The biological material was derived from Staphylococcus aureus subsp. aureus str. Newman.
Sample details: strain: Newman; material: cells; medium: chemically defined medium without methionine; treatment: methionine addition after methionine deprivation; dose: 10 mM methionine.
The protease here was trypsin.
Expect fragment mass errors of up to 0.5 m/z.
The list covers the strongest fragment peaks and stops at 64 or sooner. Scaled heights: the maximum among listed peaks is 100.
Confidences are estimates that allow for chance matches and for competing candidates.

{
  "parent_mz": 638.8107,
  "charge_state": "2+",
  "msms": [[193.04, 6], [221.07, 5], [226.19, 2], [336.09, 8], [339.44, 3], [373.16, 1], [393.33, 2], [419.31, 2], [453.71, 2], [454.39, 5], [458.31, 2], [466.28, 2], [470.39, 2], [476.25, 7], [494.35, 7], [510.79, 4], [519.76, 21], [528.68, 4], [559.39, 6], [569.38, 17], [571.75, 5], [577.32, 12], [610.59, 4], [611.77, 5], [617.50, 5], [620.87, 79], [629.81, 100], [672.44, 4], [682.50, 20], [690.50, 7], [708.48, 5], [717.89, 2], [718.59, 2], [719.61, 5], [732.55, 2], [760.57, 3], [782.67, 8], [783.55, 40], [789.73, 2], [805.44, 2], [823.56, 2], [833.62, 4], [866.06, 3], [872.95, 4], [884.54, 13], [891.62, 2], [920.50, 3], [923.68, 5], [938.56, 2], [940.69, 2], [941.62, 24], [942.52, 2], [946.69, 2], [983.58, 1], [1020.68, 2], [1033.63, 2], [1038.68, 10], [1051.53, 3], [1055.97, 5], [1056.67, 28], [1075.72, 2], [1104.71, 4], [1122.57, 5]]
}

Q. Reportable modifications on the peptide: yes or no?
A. Yes; a heavy SILAC label on K12.

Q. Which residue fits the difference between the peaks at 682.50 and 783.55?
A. Gap 101.05: threonine (T), residue mass 101.05.

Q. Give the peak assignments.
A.
629.81 → prec-H2O(2+)
783.55 → y7
1056.67 → y10
941.62 → y9
519.76 → y10-H2O(2+)
682.50 → y6
569.38 → y5
884.54 → y8
577.32 → b6-H2O
1038.68 → y10-H2O
336.09 → b3
494.35 → b5
476.25 → b5-H2O
690.50 → b7-H2O
923.68 → y9-H2O
454.39 → y4
708.48 → b7
221.07 → b2
1122.57 → b11
610.59 → y11(2+)
1104.71 → b11-H2O
1051.53 → b10
339.44 → y3
920.50 → b9-H2O
1033.63 → b10-H2O
393.33 → b4
805.44 → b8-H2O
942.52 → y9 isotope
938.56 → b9

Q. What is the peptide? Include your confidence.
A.
* GYDGTTLDDIAK[+8.0142] [secure]

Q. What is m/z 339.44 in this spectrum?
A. What appears at m/z 339.44 is y3, namely the last 3 residues (IAK), charge 1+.

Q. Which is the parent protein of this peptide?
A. Biofilm operon icaADBC HTH-type negative transcriptional regulator IcaR (icaR, A6QKF4), residues 17 to 28.